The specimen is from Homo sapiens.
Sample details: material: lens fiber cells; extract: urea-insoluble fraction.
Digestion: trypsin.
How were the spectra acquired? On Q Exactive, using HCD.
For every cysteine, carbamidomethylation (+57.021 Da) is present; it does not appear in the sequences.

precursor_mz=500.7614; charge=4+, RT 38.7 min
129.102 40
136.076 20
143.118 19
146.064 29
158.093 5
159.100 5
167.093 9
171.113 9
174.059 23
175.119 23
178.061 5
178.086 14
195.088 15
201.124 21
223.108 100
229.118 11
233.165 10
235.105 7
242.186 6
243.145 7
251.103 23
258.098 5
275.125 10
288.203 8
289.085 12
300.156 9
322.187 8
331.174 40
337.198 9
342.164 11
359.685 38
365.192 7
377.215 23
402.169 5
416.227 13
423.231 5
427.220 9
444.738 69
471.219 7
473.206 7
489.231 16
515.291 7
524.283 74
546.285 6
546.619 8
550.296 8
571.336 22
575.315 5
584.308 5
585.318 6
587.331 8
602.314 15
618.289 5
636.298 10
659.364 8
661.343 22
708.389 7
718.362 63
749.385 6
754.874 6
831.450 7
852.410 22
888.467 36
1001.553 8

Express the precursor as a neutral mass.
1999.016 Da, which is the difference m/z − 1.00728 multiplied by 4.

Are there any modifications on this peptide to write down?
No modification to report.

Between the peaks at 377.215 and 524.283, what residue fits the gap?
The gap is 147.068, which matches phenylalanine (F), residue mass 147.068.

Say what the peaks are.
y1	175.119
y3	377.215
y4	524.283
y5	661.343
y5(2+)	331.174
y6	718.362
y6(2+)	359.685
y7	831.450
y7(2+)	416.227
y8	888.467
y8(2+)	444.738
y9	1001.553
y14(2+)	754.874
y15(3+)	546.285
b2	251.103
b8	852.410
y1-17	158.093
a2	223.108
int LG-28	143.118
int GH-28	167.093
int LG	171.113
int GH	195.088
int IK	242.186
int GLGH	365.192
imm. Y	136.076
y15(3+) 13C	546.619

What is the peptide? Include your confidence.
SYIKGTSDFLGLGHFTTR (99%)

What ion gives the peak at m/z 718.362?
That's y6 at m/z 718.362, in other words the last 6 residues (GHFTTR), charge 1+.